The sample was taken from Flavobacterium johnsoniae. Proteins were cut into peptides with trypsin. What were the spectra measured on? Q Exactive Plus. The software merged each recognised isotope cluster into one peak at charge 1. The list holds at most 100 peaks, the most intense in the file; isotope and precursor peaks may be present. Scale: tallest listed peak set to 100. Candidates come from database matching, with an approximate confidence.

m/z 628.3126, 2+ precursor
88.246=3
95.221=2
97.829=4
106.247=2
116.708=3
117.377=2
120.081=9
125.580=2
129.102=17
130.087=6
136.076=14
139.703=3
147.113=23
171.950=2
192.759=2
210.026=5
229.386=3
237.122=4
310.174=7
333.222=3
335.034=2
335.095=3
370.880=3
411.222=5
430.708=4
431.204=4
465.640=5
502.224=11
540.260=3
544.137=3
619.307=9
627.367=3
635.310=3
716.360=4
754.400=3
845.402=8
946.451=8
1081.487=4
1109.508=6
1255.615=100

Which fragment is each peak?
y1 (147.11), y2 (310.17), y3 (411.22), y4 (540.26), y6 (754.40), b4 (502.22), b6 (716.36), b7 (845.40), b8 (946.45), b9 (1109.51), y1-H2O (129.10), y1-NH3 (130.09), y9-H2O (1081.49), p-H2O(2+) (619.31), p (1255.62), immonium Y (136.08)

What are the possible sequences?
{"RETN[+0.9840]TIETYK": "95%"}

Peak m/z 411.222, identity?
Ion: y3. m/z: 411.222. Corresponds to the last 3 residues (TYK), charge 1+.

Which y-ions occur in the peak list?
y1, y2, y3, y4 and y6.